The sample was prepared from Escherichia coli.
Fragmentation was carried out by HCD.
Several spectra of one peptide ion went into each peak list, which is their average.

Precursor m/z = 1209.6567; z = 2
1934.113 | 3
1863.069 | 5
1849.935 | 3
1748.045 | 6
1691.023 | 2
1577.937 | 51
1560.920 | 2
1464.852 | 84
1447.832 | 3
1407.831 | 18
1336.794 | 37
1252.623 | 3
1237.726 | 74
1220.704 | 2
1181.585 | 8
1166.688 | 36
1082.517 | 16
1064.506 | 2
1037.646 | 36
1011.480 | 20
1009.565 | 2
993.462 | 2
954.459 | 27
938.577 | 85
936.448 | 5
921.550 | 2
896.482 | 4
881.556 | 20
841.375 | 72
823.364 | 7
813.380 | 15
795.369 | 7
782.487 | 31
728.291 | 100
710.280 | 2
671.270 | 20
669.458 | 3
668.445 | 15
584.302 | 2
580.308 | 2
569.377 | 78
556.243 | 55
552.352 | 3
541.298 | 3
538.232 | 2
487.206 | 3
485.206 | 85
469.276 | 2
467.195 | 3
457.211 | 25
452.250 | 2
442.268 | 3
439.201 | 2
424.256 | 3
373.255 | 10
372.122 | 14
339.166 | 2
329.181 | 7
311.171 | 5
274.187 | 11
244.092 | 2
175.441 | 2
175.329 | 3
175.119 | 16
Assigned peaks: 175.119 is y1 +R, 274.187 is y2 +V, 373.255 is y3 +V, 569.377 is y5 +PV, 668.445 is y6 +V, 782.487 is y7 +N, 881.556 is y8 +V, 938.577 is y9 +G, 1037.646 is y10 +V, 1166.688 is y11 +E, 1237.726 is y12 +A, 1336.794 is y13 +V, 1407.831 is y14 +A, 1464.852 is y15 +G, 1577.937 is y16 +I, 1691.023 is y17 +I, 1748.045 is y18 +G, 1863.069 is y19 +D, 1934.113 is y20 +A, 372.122 is b3 +C[Pyro-carbamidomethyl]DL, 485.206 is b4 +I, 556.243 is b5 +A, 671.270 is b6 +D, 728.291 is b7 +G, 841.375 is b8 +I, 954.459 is b9 +I, 1011.480 is b10 +G, 1082.517 is b11 +A, 1181.585 is b12 +V, 1252.623 is b13 +A, 1849.935 is b19, 552.352 is y5-17, 921.550 is y9-17, 1220.704 is y12-17, 1447.832 is y15-17, 1560.920 is y16-17, 467.195 is b4-18, 538.232 is b5-18, 710.280 is b7-18, 823.364 is b8-18, 936.448 is b9-18, 993.462 is b10-18, 1064.506 is b11-18, 457.211 is a4, 813.380 is a8, 244.092 is ADG internal, 311.171 is NVP internal, 669.458 is y6+i
Peptide matches:
#1 C[Pyro-carbamidomethyl]DLIADGIIGAVAEVGVNVPVVVR - 99%
Calculated mass: 2417.2988 Da
Protein: Succinate--CoA ligase [ADP-forming] subunit beta (sucC, P0A836)
Protein positions: 325-348
Taxon: Escherichia coli
Stretches of unproven order: C1-L3, P20-V21